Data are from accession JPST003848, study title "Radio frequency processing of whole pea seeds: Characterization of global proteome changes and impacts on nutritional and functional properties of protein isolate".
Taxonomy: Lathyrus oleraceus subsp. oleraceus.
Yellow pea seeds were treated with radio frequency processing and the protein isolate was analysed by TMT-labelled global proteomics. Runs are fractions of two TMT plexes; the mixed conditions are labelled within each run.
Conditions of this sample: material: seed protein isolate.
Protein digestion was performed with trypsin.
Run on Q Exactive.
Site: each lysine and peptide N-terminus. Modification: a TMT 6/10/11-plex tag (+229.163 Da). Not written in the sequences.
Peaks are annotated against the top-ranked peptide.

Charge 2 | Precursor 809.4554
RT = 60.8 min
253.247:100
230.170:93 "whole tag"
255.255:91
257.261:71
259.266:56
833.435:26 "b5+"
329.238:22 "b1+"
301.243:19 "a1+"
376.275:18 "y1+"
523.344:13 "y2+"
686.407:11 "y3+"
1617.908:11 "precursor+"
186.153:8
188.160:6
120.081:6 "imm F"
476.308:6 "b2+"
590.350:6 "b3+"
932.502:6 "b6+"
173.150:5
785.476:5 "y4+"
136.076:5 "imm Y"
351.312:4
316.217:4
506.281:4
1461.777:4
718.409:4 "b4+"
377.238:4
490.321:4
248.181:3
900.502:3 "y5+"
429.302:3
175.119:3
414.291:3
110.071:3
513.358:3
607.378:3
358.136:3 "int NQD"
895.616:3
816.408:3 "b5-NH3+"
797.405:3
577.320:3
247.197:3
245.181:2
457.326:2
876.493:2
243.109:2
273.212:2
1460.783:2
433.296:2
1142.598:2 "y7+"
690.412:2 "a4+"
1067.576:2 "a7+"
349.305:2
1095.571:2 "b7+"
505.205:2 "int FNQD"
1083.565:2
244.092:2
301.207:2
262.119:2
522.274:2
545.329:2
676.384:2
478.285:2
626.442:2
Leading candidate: VFNQDVYFK 99%
PTMs: only the fixed ones; Molecular formula: C72[13C]8H118N14[15N]2O19; Explained intensity: 39%; Bond coverage: 8 of 8; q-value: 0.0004; From protein: Pyruvate kinase (KIW84_062138, A0A9D4W506); Species: Pisum sativum; Observed mass: 1616.896 Da; Order taken from the database: none